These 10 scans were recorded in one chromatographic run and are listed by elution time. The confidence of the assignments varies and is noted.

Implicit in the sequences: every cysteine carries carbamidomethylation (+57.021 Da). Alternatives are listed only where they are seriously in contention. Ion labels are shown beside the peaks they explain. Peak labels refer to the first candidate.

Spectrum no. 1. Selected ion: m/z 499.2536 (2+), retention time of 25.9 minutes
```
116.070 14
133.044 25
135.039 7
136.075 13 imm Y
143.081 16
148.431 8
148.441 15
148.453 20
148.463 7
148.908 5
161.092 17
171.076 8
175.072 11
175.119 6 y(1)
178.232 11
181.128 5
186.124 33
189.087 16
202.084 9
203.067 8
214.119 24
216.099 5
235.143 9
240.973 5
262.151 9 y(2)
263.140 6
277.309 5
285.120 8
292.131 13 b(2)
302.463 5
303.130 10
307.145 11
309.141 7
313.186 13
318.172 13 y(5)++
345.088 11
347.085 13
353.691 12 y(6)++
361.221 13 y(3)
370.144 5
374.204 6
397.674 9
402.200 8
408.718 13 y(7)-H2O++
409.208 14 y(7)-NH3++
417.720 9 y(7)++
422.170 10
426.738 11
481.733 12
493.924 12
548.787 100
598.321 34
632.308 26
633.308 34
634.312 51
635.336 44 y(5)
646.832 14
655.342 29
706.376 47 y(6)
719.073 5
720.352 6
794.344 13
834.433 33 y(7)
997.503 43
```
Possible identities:
* YQAHHVSR (99%)
Mods: none
Elemental formula: C43H64N16O12
Explained intensity: 23%
Stretches of unproven order: none

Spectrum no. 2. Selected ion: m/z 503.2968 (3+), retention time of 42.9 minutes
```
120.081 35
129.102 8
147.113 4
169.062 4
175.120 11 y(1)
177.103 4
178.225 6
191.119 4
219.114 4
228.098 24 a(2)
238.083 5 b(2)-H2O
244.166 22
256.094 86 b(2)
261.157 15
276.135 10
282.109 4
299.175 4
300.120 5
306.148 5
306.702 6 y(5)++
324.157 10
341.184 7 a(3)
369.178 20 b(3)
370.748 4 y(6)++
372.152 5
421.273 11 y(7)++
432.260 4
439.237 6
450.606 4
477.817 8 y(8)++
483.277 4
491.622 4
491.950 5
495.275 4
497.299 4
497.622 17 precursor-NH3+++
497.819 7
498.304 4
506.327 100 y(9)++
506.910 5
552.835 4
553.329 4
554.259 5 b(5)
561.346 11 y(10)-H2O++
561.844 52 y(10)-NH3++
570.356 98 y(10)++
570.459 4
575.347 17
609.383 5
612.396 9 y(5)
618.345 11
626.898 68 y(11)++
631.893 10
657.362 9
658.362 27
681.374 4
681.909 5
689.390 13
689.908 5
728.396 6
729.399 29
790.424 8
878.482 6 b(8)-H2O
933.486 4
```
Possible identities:
* [Delta:H(2)C(2)]-DNIQGITKPAIRR (80%)

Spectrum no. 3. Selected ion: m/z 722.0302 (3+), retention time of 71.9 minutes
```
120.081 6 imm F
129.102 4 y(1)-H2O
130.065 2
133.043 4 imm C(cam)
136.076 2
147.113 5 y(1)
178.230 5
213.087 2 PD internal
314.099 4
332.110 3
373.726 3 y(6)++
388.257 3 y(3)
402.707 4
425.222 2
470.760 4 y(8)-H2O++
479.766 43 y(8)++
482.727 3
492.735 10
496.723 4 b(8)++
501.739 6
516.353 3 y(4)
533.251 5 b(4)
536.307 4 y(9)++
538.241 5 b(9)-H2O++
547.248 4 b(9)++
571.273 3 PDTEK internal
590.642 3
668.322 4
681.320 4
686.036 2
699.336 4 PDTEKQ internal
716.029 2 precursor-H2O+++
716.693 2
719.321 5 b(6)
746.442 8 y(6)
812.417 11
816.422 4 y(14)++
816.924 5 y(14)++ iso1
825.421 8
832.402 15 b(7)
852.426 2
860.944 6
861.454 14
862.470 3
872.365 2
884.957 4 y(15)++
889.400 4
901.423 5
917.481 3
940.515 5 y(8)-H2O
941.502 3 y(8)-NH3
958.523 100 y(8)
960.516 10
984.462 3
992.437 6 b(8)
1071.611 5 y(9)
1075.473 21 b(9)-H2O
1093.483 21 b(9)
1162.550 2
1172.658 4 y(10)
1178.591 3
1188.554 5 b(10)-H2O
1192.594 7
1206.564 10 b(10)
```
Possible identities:
* FTFHADICTLPDTEKQIK (99%)
Mods: only the fixed ones
Elemental formula: C97H150N24O30S
Explained intensity: 70%
Stretches of unproven order: F1-F3, A5-D6, P11-D12, T13-E14, Q16-I17

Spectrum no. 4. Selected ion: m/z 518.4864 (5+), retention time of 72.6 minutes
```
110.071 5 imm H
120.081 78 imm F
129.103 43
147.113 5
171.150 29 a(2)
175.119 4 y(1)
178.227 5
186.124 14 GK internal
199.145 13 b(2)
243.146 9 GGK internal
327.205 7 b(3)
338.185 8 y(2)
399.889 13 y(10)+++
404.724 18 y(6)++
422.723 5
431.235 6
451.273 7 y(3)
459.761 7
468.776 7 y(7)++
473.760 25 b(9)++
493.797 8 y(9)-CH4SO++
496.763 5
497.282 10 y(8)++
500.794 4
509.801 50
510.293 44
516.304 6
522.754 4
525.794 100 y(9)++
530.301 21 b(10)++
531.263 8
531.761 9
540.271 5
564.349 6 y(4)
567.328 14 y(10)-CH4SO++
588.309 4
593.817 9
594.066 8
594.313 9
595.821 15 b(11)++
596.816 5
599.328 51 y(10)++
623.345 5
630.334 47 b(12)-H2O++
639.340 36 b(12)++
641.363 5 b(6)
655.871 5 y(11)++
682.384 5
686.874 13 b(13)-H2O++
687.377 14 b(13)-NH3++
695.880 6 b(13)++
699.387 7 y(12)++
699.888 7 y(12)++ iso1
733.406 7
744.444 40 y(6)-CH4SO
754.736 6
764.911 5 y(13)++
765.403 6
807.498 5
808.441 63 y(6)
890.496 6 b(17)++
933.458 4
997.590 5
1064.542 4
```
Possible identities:
* VVQGKEPAHLMSLFGGKPM[Oxidation]IIYR with an M+1 precursor (98%)
Mods: oxidation on M19
Elemental formula: C118H191N31O30S2
Explained intensity: 71%
Stretches of unproven order: G4-E6, P7-H9, P18-M19

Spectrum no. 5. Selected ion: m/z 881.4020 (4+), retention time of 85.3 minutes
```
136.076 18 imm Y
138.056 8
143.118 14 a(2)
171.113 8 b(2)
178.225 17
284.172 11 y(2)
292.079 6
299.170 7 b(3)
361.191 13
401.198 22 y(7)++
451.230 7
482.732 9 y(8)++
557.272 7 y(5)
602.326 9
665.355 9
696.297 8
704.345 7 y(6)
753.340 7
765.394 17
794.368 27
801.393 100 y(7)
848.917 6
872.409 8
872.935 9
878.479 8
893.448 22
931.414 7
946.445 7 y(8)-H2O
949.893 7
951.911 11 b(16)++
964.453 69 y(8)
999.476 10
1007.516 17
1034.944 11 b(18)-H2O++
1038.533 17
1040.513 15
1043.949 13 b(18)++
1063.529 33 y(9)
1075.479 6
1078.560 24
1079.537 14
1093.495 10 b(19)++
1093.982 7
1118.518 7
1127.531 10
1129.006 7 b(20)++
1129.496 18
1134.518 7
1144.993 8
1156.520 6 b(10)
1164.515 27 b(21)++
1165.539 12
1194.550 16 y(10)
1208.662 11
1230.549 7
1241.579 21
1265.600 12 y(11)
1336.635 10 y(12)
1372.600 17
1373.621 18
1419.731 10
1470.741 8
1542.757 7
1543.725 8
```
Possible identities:
* AVQGM[Oxidation]LDFDYVCSRDEPSVAAMVYPFTGDHK with an M+1 precursor (90%)
Mods: oxidation on M5
Elemental formula: C154H229N39O50S3
Explained intensity: 48%
Stretches of unproven order: A1-V2, G4-Y10, V11-E16, P17-S18, T27-D29, H30-K31

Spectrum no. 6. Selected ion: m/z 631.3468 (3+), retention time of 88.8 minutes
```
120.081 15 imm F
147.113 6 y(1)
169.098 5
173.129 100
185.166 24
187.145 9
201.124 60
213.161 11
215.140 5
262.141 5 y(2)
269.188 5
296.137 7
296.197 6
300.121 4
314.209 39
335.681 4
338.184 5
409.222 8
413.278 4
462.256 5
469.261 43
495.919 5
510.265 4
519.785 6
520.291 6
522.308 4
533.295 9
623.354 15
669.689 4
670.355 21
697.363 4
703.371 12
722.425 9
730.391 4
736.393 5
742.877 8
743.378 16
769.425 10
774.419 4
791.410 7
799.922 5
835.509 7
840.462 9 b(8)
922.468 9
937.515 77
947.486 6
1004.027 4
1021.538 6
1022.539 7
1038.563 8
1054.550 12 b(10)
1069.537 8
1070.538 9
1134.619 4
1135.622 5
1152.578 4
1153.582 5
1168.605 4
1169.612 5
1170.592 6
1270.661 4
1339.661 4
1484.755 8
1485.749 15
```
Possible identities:
* IPGRVSTEVDARLSFDK with an M+2 precursor (35%)

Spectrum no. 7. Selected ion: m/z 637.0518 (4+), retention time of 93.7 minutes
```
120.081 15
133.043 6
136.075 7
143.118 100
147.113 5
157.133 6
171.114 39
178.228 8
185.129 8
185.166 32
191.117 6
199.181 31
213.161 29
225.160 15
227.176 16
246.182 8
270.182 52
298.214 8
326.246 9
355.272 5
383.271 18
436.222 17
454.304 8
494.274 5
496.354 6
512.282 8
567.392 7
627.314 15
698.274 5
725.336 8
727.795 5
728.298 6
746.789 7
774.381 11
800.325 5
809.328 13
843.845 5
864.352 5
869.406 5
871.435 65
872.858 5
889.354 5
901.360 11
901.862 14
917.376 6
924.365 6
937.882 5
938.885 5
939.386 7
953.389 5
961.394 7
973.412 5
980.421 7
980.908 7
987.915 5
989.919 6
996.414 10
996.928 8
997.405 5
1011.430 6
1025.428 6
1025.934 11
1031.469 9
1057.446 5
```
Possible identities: unidentified

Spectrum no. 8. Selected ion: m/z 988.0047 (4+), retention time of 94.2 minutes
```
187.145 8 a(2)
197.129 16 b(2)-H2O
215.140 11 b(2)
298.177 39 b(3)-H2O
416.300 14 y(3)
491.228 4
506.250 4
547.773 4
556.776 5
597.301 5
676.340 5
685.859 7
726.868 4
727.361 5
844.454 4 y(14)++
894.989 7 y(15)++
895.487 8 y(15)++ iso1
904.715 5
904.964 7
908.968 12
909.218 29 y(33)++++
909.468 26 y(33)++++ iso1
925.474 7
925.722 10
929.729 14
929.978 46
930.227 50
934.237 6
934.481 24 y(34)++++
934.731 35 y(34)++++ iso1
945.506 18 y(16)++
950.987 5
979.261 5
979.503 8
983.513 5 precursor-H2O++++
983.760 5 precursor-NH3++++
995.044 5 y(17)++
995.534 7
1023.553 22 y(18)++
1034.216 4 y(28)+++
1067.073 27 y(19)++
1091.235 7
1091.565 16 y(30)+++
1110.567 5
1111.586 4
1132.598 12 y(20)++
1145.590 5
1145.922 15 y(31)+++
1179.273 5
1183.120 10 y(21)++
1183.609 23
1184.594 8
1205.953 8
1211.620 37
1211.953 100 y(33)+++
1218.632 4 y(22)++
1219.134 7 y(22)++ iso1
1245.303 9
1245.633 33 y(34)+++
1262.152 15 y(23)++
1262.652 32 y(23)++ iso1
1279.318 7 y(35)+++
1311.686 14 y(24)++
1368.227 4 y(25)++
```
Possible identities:
* LTTPTYGDLN[Deamidated]HLVSATMSGVTTCLRFPGQLNADLRK (75%)
* LTTPTYGDLNHLVSATMSGVTTCLRFPGQLNADLRK with an M+1 precursor (10%)

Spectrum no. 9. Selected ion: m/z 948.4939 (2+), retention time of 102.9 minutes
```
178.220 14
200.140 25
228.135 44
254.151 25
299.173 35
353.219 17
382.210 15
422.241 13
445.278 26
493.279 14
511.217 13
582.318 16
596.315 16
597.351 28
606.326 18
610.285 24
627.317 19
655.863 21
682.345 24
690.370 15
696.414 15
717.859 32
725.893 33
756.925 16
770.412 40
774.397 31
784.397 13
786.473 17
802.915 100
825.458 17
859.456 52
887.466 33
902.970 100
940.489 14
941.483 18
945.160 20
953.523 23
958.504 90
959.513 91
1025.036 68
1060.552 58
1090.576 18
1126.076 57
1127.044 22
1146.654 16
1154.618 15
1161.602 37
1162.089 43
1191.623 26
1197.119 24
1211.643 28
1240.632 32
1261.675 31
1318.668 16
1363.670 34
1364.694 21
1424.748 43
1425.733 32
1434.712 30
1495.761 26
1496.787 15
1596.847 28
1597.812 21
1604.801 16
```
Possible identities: unidentified

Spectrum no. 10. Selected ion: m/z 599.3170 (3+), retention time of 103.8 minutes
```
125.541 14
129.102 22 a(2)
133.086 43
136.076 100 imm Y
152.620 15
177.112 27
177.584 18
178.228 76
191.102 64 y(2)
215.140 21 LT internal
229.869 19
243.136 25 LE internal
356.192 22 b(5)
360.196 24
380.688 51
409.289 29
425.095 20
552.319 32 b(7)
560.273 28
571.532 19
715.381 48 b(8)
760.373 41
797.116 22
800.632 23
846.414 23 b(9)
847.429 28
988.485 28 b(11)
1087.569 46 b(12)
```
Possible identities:
* VGAGAPVYMAAVLEYLTA (90%)
Mods: none
Elemental formula: C83H130N18O24S
Explained intensity: 46%
Stretches of unproven order: V1-A5, P6-V7, L13-L16, T17-A18

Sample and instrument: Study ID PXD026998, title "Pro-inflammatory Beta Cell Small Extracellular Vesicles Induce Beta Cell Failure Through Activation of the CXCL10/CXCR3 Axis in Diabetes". This one is from Mus musculus. Conditions of this sample: strain: MIN6; material: small extracellular vesicles from beta cells; treatment: pro-inflammatory cytokines. The proteins were cleaved with trypsin. Measured on Orbitrap Fusion Lumos (HCD).